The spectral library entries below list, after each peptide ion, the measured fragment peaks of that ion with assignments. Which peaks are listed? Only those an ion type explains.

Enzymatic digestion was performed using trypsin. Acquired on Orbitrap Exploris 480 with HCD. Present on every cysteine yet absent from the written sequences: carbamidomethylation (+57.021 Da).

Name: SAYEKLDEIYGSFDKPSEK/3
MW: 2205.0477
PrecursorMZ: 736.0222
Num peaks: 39
120.079 12 immonium F
129.101 27 y1-H2O
130.085 7 y1-NH3
131.080 21 a2
136.074 100 immonium Y
147.111 8 y1
159.074 12 b2
221.089 4 int YG
244.127 3 int DK
245.076 3 int DE
258.142 5 y2-H2O
263.101 3 int FD
276.152 4 y2
293.111 3 int YE
314.128 3 int PSE
322.135 8 b3
358.157 6 int LDE
363.182 3 y3
442.226 7 y4-H2O
451.174 4 b4
460.234 37 y4
469.225 8 y8 2+
486.251 5 int EKLD
488.739 3 y9-H2O 2+
497.740 10 y9 2+
579.270 19 b5
588.329 19 y5
674.342 3 b6-H2O
692.353 8 b6
703.356 13 y6
807.375 7 b7
814.388 3 y14 2+
908.427 3 a8
936.417 34 b8
994.470 41 y9
1049.503 16 b9
1139.530 4 y10-H2O
1157.532 21 y10
1270.615 3 y11
Posterior probability: 99%

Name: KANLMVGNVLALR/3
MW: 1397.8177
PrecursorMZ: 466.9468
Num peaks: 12
175.116 47 y1
183.111 19 b2-NH3
271.175 14 y2-NH3
359.235 99 y3
427.258 19 b4
472.318 100 y4
541.266 16 b5-NH3
558.298 50 b5
571.381 32 y5
657.370 18 b6
742.450 21 y7
828.438 21 b8
Posterior probability: 99%